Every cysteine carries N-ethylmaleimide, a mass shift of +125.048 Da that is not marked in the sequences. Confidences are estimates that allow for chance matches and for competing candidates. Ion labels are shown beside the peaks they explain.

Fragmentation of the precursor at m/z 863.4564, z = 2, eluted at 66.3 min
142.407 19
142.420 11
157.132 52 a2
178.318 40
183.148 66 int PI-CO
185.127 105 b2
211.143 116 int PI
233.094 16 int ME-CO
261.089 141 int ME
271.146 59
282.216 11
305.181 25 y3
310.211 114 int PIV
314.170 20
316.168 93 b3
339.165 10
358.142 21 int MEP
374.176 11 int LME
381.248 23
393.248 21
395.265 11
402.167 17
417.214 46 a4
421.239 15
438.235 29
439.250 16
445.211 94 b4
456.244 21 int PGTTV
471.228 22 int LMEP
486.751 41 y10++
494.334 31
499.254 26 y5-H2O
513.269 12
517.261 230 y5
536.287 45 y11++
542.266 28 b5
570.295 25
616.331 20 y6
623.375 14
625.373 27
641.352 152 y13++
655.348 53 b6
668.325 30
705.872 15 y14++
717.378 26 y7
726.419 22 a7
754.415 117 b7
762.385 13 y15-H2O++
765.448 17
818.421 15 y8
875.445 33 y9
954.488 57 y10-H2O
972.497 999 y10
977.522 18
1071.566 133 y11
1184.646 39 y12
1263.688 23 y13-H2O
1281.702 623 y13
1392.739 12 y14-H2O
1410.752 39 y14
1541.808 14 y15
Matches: {"ALMEPIVPGTTVPN[Deamidated]GTK": 0.98}
Calculated monoisotopic mass: 1724.9019 Da; Matched intensity: 89%; Measured neutral mass: 1724.898 Da

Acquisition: Species listed for the study: Yarrowia lipolytica and Rhodotorula toruloides. Sample conditions: strain: IFO0880; material: cells; method: label-free data-dependent acquisition, Orbitrap Fusion Lumos. Proteins were digested with trypsin. The experiment used HCD for fragmentation.